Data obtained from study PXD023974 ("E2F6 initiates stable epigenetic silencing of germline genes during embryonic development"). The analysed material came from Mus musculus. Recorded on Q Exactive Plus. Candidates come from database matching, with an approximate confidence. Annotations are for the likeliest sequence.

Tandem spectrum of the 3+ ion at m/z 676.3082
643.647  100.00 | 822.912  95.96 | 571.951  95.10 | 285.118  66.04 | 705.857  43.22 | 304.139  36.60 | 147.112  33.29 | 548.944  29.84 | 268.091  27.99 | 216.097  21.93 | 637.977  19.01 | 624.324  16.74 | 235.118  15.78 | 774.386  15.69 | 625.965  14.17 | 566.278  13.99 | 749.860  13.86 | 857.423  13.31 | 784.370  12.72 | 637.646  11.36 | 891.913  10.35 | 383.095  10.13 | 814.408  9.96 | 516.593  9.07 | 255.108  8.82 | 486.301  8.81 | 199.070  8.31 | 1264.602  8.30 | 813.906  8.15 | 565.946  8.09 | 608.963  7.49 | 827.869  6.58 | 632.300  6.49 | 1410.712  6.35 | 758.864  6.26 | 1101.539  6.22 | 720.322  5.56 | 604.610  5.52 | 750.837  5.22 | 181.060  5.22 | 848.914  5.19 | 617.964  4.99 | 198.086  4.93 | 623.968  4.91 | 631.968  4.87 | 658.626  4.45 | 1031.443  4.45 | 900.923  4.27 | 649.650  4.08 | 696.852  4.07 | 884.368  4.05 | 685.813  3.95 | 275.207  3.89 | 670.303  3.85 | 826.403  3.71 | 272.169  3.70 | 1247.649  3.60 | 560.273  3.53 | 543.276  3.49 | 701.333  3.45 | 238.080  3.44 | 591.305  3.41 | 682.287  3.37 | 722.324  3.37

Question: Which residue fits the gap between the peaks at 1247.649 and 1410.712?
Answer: The spacing comes out at 163.063. That corresponds to tyrosine (Y), residue mass 163.063.

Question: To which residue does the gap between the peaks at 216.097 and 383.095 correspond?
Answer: They sit 166.998 apart, and that matches serine (S) with phosphorylation (residue mass 166.998).

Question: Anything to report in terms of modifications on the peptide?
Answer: Yes. Modification list: phosphorylation on S3.

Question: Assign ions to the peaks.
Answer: y1 +K 147.112; y2 +K 275.207; y5 +GPG 486.301; y12 1247.649; y12 2+ 624.324; y13 +Y 1410.712; y13 2+ 705.857; y14 2+ +H 774.386; y15 2+ +P 822.912; y15 3+ 548.944; y16 3+ +S[Phospho] 604.610; b2 +SQ 216.097; b3 +S[Phospho] 383.095; y13-H2O 2+ 696.852; y15-H2O 2+ 813.906; y16-H3PO4 2+ 857.423; b2-H2O 198.086; b2-NH3 199.070; b3-H3PO4 285.118; b6-H3PO4 682.287; b13-H3PO4 2+ 722.324; b14-H3PO4 2+ 750.837; b16-H3PO4 2+ 827.869; b17-H3PO4 2+ 891.913; parent-H3PO4 3+ 643.647; parent-H2O 3+ 670.303; PH internal 235.118; y15-H2O 2+ iso1 814.408

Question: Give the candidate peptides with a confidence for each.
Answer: SQS[Phospho]PHYFQSGRGEGPGKK (99%)